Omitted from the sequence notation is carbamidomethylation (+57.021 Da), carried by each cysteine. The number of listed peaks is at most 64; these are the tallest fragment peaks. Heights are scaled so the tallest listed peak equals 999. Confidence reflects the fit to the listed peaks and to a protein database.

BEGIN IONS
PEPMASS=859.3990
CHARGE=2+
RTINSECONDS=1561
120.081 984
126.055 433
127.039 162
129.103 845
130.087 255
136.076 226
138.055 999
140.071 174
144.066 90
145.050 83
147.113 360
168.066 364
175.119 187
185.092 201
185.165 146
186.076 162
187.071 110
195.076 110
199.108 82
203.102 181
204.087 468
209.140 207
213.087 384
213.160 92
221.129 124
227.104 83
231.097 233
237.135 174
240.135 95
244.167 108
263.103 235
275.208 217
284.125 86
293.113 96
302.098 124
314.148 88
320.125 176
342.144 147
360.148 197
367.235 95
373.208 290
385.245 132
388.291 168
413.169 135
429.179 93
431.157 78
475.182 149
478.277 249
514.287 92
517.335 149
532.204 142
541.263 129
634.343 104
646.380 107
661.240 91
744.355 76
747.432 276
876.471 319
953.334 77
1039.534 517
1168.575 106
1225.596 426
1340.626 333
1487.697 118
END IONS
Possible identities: {"ETFDGEYQ(deam)TEELKK": "99%"}
Modifications: deamidation on Q8; Elemental formula: C75H112N16O30; Calculated monoisotopic mass: 1716.7730 Da; Mass error: +6.1 ppm; Intensity explained: 53%; Bonds covered: 12 of 13; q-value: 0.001; Taxon: Trichuris suis; Observed mass: 1716.783 Da; Residues the ladder does not order: E1-T2
Peak labels: {"y1": 147.113, "y2": 275.208, "y3": 388.291, "y4": 517.335, "y5": 646.380, "y6": 747.432, "y7": 876.471, "y8": 1039.534, "y9": 1168.575, "y10": 1225.596, "y11": 1340.626, "y12": 1487.697, "y12²⁺": 744.355, "b2": 231.097, "y1-H2O": 129.103, "y1-NH3": 130.087, "b2-H2O": 213.087, "b4-H2O": 475.182, "b5-H2O": 532.204, "b6-H2O": 661.240, "a2": 203.102, "int GE": 187.071, "int FD": 263.103, "int EY": 293.113, "int DGE": 302.098, "int FDG": 320.125, "immonium F": 120.081, "immonium Y": 136.076}

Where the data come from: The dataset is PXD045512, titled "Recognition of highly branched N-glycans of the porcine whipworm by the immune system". Source species: Trichuris suis. Peptides were produced with trypsin as the protease. Data acquired on Q Exactive.